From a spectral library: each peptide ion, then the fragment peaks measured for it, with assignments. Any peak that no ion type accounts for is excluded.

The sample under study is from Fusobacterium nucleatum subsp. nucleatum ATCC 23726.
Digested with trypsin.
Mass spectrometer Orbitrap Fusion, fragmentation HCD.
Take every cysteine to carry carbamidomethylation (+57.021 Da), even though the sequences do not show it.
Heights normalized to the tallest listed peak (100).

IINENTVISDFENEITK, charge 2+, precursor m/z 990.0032
1. 199.181 78 <a2+>
2. 227.176 43 <b2+>
3. 248.161 29 <y2+>
4. 341.219 32 <b3+>
5. 357.178 30 <int. INE>
6. 358.137 22 <int. NEN>
7. 361.246 24 <y3+>
8. 459.186 22 <int. NENT>
9. 566.294 21 <b5-H2O+>
10. 604.331 38 <y5+>
11. 880.444 34 <y7+>
12. 995.472 25 <y8+>
13. 1082.501 100 <y9+>
14. 1195.584 81 <y10+>
15. 1294.654 30 <y11+>
16. 1395.700 23 <y12+>
Certainty: 99%

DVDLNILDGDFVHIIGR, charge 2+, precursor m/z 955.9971
1. 175.119 100 <y1+>
2. 187.108 45 <a2+>
3. 215.103 43 <b2+>
4. 232.141 26 <y2+>
5. 330.131 97 <b3+>
6. 343.162 45 <int. DLN>
7. 345.225 27 <y3+>
8. 557.258 24 <b5+>
9. 595.369 29 <y5+>
10. 670.343 24 <b6+>
11. 766.394 31 <b7-NH3+>
12. 841.507 47 <y7+>
13. 1013.555 82 <y9+>
14. 1128.581 62 <y10+>
15. 1241.664 89 <y11+>
Certainty: 90%